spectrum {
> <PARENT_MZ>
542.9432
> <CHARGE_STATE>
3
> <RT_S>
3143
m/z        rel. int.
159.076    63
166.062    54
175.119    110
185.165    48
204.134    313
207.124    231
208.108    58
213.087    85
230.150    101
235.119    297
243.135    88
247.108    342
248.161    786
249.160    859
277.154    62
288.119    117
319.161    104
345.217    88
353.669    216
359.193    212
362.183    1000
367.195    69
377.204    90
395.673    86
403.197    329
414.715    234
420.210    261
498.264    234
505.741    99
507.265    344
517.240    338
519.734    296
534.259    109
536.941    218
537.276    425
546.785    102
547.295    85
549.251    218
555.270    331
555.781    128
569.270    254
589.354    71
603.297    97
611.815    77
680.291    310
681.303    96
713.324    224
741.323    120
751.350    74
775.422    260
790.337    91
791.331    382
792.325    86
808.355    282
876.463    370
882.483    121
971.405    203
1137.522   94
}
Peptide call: [-17.0265]-QYKNPHTGEVIETK
Probability correct: 99%
Other contenders: none in contention
PTMs: cyclisation to pyroglutamate on the N-terminus; Theoretical neutral mass: 1625.8049 Da; Backbone bonds with an ion: 9 of 13; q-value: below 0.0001; Observed mass: 1625.808 Da; Order taken from the database: Q1-K3, G8-E9, T13-K14
Fragment matches: [(248.161, "y2"), (377.204, "y3"), (589.354, "y5"), (775.422, "y7"), (876.463, "y8"), (507.265, "y9 2+"), (403.197, "b3"), (517.240, "b4"), (751.350, "b6"), (519.734, "b9 2+"), (1137.522, "b10"), (569.270, "b10 2+"), (230.150, "y2-H2O"), (359.193, "y3-H2O"), (498.264, "y9-H2O 2+"), (546.785, "y10-H2O 2+"), (247.108, "a2"), (536.941, "parent-H2O 3+"), (288.119, "int(TGE)")]

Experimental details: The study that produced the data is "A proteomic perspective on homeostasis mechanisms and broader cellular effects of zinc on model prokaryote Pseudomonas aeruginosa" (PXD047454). Organism(s): Pseudomonas aeruginosa PAO1. Conditions of this sample: material: cells; medium: M9 minimal medium; time: 16 h (mid-log phase). Protease for the digest: trypsin. For these measurements the instrument was Q Exactive.